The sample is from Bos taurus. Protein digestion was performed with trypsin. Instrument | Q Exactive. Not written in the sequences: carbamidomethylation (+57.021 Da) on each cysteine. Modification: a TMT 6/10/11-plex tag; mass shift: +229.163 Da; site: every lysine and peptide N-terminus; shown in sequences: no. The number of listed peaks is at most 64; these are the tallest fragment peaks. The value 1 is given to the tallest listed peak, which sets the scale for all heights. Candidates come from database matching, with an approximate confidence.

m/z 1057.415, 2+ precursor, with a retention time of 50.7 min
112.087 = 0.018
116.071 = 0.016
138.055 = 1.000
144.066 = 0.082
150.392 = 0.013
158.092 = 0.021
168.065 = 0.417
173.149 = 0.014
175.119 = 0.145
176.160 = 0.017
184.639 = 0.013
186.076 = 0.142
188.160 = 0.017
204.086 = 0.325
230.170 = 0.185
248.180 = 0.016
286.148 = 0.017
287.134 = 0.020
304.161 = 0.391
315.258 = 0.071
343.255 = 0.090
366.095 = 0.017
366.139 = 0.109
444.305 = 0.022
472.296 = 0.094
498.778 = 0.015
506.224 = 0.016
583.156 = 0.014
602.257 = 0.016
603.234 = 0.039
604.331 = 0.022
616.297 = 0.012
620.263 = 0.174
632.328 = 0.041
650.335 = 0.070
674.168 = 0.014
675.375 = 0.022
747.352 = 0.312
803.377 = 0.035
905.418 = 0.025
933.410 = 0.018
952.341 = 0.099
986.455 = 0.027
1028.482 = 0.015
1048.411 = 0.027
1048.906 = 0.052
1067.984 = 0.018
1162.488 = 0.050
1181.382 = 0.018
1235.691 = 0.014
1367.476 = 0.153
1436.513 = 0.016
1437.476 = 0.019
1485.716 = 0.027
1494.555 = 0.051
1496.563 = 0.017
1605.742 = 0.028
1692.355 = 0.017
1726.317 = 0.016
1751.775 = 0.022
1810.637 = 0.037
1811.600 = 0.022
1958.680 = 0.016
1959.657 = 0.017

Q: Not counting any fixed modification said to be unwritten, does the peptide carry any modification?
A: Yes. Reportable: deamidation on N4.

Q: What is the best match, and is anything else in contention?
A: LECN[Deamidated]GENDCGDNSDER (99%)

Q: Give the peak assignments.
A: 175.119 y1, 304.161 y2, 506.224 y4, 620.263 y5, 952.341 y8, 1367.476 y12, 343.255 b1, 472.296 b2, 632.328 b3, 747.352 b4, 933.410 b6, 1162.488 b8, 1494.555 b11, 158.092 y1-NH3, 286.148 y2-H2O, 287.134 y2-NH3, 602.257 y5-H2O, 603.234 y5-NH3, 315.258 a1, 444.305 a2, 604.331 a3, 905.418 a6, 1048.411 precursor-H2O++, 1048.906 precursor-NH3++, 112.087 imm(R-NH3), 230.170 cleaved tag

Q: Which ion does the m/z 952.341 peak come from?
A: m/z 952.341 is identified as y8, representing the last 8 residues (CGDNSDER), charge 1+.

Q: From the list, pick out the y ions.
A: y1, y2, y4, y5, y8 and y12.